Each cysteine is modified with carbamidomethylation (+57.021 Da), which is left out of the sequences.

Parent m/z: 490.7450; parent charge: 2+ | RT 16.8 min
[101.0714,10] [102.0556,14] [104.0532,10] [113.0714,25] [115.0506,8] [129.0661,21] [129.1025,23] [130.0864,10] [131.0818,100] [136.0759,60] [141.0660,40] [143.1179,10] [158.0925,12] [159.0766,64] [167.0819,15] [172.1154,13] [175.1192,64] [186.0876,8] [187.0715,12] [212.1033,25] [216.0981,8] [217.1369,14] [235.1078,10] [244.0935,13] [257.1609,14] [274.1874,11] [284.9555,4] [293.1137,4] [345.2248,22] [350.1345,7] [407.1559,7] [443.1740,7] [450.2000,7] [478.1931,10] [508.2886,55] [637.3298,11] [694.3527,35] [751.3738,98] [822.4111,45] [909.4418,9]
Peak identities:
| m/z | ion |
|---|---|
| 101.0714 | internal AG-CO |
| 102.0556 | immonium E |
| 115.0506 | internal GG |
| 129.0661 | internal AG |
| 131.0818 | a2 |
| 136.0759 | immonium Y |
| 141.0660 | b2-H2O |
| 158.0925 | y1-NH3 |
| 159.0766 | b2 |
| 175.1192 | y1 |
| 186.0876 | internal AGG |
| 187.0715 | internal GE |
| 212.1033 | b3-H2O |
| 216.0981 | internal SAG |
| 235.1078 | internal YA |
| 244.0935 | internal GGE |
| 257.1609 | y2-NH3 |
| 274.1874 | y2 |
| 293.1137 | internal EY |
| 345.2248 | y3 |
| 350.1345 | internal GEY |
| 407.1559 | internal GGEY |
| 508.2886 | y4 |
| 637.3298 | y5 |
| 694.3527 | y6 |
| 751.3738 | y7 |
| 822.4111 | y8 |
| 909.4418 | y9 |
Suggested sequence: ASAGGEYAVR (confidence 99%)
PTMs: none; Elemental formula: C41H65N13O15; Calculated mass: 979.4723 Da; Precursor mass error: +3.2 ppm; Intensity explained: 84%; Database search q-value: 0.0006; Neutral mass: 979.475 Da

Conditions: Enzyme used for proteolysis: trypsin. Run on Q Exactive.